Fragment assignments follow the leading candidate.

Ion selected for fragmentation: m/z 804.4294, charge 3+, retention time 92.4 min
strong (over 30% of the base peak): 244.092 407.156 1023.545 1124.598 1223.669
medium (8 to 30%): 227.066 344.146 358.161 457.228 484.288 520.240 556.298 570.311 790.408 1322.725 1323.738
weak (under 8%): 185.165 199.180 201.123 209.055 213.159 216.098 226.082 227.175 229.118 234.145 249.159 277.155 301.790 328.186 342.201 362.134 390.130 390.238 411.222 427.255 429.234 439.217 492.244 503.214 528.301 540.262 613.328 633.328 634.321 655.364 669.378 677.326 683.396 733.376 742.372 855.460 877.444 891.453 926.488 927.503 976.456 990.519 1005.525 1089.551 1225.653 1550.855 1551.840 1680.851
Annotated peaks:
1023.55: y9
244.09: b2
1124.60: y10
1223.67: y11
407.16: b3
457.23: int(IVED)
520.24: b4
1323.74: y12 13C
344.15: int(VED)
1322.73: y12
227.07: b2-NH3
484.29: y4
358.16: int(EDL)
855.46: y7
277.16: int(YL)
742.37: y6
328.19: int(DLV)
229.12: int(VE)
677.33: int(PALEEH)
226.08: b2-H2O
249.16: int(YL-CO)
185.17: int(IV-CO)
213.16: int(IV)
613.33: y5
633.33: b5
390.13: b3-NH3
926.49: y8
1005.53: y9-H2O
976.46: b8
201.12: int(VT)
1089.55: b9
503.21: b4-NH3
390.24: int(YLI)
342.20: int(IVE)
427.26: int(DLVV)
492.24: a4
540.26: int(PALEE)
199.18: int(LI-CO)
216.10: a2
227.18: int(LI)
234.15: y2
411.22: int(PALE)
1550.86: y14
Best candidate: DQYLIVEDLVVTPALEEHLSK
ID confidence: firm
Theoretical neutral mass: 2410.2632 Da
Error: +1.3 ppm
Share of listed intensity explained: 86%
Cleavages seen: 16 of 20
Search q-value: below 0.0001
Protein match: Hemerythrin-like domain-containing protein (SMACR_12124, A0A8S8ZZ56)
Neutral mass: 2410.266 Da

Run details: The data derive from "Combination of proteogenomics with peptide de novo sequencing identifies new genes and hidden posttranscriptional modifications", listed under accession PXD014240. The sample was obtained from Sordaria macrospora. Experimental condition: strain: R19027 (wild type); genotype: wild type; genome: PRJNA391581; material: mycelium; time: 7 days; medium: BMM liquid medium; method: trypsin digestion, pH 8. The digest was prepared with trypsin.